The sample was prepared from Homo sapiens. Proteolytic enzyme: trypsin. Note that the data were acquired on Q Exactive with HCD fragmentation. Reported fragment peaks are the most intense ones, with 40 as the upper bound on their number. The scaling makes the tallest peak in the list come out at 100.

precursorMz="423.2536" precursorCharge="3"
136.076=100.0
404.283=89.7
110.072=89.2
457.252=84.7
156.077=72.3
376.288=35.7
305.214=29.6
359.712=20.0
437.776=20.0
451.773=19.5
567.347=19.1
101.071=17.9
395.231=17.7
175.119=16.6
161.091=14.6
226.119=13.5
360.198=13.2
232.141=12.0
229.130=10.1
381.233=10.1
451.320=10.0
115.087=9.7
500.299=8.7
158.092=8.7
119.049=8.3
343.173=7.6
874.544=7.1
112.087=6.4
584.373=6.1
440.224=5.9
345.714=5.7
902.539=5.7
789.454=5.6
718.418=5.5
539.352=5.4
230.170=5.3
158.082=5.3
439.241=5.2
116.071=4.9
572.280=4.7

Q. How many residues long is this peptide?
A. Residues: 8.

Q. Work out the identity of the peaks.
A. {"156.08": "y1", "718.42": "b3", "359.71": "b3^2", "789.45": "b4", "395.23": "b4^2", "902.54": "b5", "451.77": "b5^2", "500.30": "b6^2", "874.54": "a5", "101.07": "Imm-Q", "110.07": "Imm-H", "112.09": "Imm-R-NH3", "305.21": "cleaved tag"}

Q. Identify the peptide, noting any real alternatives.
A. [TMTpro]-RQEALPLH
Conf.: fairly confident, 95%

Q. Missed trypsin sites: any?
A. Cleavage was missed after R1, for a total of 1.

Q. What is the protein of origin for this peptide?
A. Kinectin (KTN1, Q86UP2), residues 190 to 197.

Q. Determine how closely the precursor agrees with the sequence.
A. Calculation gives m/z 423.2529, hence an error of +1.6 ppm.

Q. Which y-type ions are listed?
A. y1.